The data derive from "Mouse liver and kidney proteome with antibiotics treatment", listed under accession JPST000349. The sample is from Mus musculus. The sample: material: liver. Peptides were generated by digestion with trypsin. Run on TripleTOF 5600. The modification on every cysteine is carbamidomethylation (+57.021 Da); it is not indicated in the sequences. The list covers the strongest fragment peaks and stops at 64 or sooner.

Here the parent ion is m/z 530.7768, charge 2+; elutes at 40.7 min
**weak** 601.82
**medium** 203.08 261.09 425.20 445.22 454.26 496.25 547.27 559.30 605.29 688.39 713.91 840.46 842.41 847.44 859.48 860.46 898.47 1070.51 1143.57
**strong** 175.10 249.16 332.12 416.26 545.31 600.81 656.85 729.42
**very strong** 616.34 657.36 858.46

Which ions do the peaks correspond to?
416.26 → y4
545.31 → y5
616.34 → y6
729.42 → y7
858.46 → y8
332.12 → b3
840.46 → y8-18
261.09 → internal-ME

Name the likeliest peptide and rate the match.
{"AMEIAEALGR": 0.99}